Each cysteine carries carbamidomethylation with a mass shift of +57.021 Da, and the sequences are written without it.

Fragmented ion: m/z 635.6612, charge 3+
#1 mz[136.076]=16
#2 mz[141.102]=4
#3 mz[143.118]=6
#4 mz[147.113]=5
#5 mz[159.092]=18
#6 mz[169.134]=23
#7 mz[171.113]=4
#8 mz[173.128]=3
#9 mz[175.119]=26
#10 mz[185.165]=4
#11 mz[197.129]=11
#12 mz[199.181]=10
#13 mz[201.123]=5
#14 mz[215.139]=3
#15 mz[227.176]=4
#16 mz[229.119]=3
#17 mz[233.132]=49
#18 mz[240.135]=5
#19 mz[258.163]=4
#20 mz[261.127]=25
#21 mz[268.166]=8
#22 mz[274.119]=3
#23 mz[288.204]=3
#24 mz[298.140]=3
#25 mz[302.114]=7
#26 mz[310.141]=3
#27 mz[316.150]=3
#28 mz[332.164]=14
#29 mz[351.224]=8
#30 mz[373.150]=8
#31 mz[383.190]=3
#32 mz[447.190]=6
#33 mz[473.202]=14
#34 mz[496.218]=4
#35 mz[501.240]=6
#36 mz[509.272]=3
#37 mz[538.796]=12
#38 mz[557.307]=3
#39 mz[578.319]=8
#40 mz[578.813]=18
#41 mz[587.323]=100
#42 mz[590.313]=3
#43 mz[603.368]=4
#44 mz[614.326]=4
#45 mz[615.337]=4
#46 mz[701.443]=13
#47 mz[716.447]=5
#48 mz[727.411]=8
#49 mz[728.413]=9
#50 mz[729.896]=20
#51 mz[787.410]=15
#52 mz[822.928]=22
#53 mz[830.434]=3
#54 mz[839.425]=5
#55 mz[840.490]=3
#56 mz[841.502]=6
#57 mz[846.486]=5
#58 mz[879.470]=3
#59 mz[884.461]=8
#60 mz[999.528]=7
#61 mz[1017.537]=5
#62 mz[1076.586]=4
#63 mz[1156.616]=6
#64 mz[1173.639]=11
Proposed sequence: M[Oxidation]LADWVPPYDATVVRR
Probability correct: 0.99
Calculated monoisotopic mass: 1903.9615 Da | Matched intensity: 72% | Bond coverage: 8 of 15 | Measured neutral mass: 1903.962 Da
Assignments: y1 at 175.119 | y6 at 701.443 | y6(2+) at 351.224 | y9 at 1076.586 | y9(2+) at 538.796 | y10 at 1173.639 | y10(2+) at 587.323 | y12(2+) at 729.896 | y13(2+) at 787.410 | y14(2+) at 822.928 | y15(2+) at 879.470 | b2 at 261.127 | b3 at 332.164 | b4 at 447.190 | y10-NH3 at 1156.616 | y10-H2O(2+) at 578.319 | y10-NH3(2+) at 578.813 | b2-CH4SO at 197.129 | b3-CH4SO at 268.166 | b4-CH4SO at 383.190 | a2 at 233.132 | internal TV-CO at 173.128 | internal TV at 201.123 | internal DW-CO at 274.119 | internal DW at 302.114 | internal ADW at 373.150 | internal PPYD at 473.202 | imm. Y at 136.076 | imm. W at 159.092
Likely also present: VDTLIIIPNDR (2+), giving b3 at 316.150 | y4 at 501.240 | y5 at 614.326 | y6 at 727.411 | y7 at 840.490

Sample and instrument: The specimen is from Moorella thermoacetica ATCC 39073. Sample conditions: strain: ATCC 39073; material: spores; treatment: sporulation at 55 °C; medium: meat liver agar; extract: total spore protein extract. Proteolysis was carried out with trypsin. Measured on Exactive Plus (HCD).